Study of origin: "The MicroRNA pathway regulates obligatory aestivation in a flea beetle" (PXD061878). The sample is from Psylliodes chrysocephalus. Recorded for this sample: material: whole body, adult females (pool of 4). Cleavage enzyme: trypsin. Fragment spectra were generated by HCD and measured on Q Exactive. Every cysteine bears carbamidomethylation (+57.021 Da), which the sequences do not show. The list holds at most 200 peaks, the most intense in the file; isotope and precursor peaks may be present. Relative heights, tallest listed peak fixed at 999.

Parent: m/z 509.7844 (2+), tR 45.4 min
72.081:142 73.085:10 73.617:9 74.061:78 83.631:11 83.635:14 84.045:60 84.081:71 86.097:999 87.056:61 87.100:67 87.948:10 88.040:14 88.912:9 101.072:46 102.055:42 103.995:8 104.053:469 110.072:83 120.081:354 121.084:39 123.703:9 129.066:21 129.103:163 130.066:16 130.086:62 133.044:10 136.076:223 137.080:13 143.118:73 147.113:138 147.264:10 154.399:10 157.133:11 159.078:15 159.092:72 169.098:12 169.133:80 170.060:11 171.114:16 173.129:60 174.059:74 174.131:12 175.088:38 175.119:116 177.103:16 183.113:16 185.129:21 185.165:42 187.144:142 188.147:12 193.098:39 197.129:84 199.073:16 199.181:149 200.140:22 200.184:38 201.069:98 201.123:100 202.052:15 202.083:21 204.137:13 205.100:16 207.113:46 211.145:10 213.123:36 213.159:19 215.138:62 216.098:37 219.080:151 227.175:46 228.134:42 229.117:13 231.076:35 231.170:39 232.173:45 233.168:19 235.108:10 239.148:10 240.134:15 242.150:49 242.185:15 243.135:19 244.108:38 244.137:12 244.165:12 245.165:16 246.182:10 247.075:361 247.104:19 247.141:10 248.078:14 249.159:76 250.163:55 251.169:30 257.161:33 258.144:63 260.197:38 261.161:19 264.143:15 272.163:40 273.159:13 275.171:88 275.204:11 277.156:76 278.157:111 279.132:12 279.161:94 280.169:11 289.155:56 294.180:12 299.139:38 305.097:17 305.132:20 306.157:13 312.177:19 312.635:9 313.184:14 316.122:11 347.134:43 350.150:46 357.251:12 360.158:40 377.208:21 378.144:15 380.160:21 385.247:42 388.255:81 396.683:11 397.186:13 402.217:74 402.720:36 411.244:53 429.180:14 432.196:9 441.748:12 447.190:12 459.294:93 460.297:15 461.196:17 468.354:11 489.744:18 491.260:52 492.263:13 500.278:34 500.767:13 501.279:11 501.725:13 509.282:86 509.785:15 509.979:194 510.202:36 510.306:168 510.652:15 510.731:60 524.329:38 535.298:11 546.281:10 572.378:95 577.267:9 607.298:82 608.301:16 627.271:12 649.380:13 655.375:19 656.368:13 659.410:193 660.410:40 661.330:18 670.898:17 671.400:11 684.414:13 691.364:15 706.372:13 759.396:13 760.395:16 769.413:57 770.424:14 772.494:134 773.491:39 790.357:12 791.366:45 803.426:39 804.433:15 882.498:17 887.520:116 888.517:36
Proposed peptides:
* MDLSLALQK [0.99]
Elemental formula: C44H79N11O14S
Intensity explained: 42%
Bonds covered: 8 of 8
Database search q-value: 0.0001
Protein: BPL/LPL catalytic domain-containing protein (PSYICH_LOCUS4611, A0A9P0CRT3)
Organism: Psylliodes chrysocephalus
Order taken from the database: none
Labelled peaks:
147.113 y1
275.171 y2
388.255 y3
459.294 y4
572.378 y5
659.410 y6
772.494 y7
887.520 y8
247.075 b2
360.158 b3
447.190 b4
129.103 y1-H2O
130.086 y1-NH3
257.161 y2-H2O
258.144 y2-NH3
429.180 b4-H2O
219.080 a2
509.785 precursor²⁺
157.133 int LA-CO
173.129 int LS-CO
183.113 int LS-H2O
185.129 int LA
201.123 int LS
229.117 int DL
242.150 int LQ
385.247 int LSLA
84.045 imm Q-NH3
84.081 imm K-NH3
86.097 imm L/I
88.040 imm D
101.072 imm Q
104.053 imm M
87.100 imm L/I+i
174.131 int LS-CO+i
248.078 b2+i
460.297 y4+i
660.410 y6+i
773.491 y7+i
888.517 y8+i